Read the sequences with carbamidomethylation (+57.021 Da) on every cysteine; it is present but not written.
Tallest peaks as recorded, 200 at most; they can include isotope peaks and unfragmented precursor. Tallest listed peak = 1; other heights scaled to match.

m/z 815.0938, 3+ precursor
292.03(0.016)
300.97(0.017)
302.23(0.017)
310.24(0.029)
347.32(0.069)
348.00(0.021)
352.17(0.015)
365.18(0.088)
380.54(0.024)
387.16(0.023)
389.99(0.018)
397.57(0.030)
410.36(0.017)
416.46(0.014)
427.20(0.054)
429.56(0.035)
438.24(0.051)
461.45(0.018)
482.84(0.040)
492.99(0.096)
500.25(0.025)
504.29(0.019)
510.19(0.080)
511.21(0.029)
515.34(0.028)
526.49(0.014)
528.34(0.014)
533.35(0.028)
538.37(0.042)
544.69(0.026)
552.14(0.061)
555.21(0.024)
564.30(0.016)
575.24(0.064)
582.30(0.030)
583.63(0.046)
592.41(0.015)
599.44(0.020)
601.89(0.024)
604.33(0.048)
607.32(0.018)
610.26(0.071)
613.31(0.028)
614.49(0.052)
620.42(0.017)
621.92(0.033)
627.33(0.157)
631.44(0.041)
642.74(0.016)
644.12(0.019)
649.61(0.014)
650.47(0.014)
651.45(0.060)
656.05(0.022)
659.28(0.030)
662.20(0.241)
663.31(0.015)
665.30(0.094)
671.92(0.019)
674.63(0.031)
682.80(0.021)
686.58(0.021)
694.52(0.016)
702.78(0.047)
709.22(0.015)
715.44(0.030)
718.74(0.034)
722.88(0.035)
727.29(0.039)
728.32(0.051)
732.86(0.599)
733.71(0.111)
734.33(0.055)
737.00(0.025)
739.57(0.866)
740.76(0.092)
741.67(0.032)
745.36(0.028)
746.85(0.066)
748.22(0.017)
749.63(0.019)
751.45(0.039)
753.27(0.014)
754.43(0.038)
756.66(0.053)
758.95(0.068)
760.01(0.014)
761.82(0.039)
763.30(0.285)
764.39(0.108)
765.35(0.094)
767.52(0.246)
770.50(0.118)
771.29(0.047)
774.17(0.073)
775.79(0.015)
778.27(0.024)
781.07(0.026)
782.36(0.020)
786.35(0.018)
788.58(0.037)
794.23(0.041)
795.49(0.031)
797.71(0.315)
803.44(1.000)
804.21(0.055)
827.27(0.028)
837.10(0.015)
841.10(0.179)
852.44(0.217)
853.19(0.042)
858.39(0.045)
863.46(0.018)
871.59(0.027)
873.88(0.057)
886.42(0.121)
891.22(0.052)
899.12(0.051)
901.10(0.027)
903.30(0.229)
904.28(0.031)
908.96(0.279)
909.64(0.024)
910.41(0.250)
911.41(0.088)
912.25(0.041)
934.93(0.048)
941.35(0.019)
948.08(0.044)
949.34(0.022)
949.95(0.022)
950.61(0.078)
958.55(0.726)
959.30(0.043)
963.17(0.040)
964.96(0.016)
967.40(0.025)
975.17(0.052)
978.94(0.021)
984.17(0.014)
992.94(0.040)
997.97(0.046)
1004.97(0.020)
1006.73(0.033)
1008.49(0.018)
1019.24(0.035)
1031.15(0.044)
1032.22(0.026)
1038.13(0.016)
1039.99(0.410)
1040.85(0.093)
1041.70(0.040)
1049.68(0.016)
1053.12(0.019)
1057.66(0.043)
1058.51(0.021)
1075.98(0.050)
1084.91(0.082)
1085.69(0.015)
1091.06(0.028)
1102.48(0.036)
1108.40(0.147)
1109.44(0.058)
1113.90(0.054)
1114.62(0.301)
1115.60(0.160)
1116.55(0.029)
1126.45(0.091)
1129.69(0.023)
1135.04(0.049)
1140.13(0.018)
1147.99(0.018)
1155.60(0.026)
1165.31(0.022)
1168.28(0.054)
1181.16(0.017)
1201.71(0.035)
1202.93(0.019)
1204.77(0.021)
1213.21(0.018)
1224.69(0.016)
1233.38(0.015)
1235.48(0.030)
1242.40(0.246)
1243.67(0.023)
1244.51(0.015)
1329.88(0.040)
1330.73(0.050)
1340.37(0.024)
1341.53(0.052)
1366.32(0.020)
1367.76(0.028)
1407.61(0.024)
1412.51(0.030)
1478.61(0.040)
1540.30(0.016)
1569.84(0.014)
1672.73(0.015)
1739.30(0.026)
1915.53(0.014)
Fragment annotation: b3 at 365.18, b4-H2O at 510.19, y5 at 575.24, y11++ at 621.92, b5 at 627.33, y6 at 662.20, y6 13C at 663.31, b11++ at 665.30, y19+++ at 739.57, y7 at 763.30, y7 13C at 764.39, b13++ at 767.52, b14++ at 841.10, y15++ at 852.44, b7-NH3 at 886.42, b7 at 903.30, b7 13C at 904.28, y16++ at 908.96, y8 at 910.41, y8 13C at 911.41, y17++ at 958.55, y18++ at 1039.99, b19++ at 1084.91, b9 at 1102.48, y19++ at 1108.40, y10 at 1114.62, y10 13C at 1115.60, b20-H2O++ or b20-NH3++ at 1126.45, b10 at 1201.71, y11 at 1242.40, y12 at 1341.53, y13 at 1412.51
Candidate: LNHYVLYKAVQGFFTSNNATR
How sure: confident, 99%
Mods: none
Calculated mass: 2442.2444 Da
Explained intensity: 45%
Protein's organism: Homo sapiens

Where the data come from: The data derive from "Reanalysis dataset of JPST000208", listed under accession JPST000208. The biological material was derived from Homo sapiens. The sample: material: cultured cells; health: colorectal cancer; mixed cell lines: SW480 (non-metastatic) and SW620 (metastatic). Proteins were digested with trypsin. Analysis was carried out on LTQ Orbitrap Velos. Fragments were measured at unit resolution, so match them within 0.5 m/z.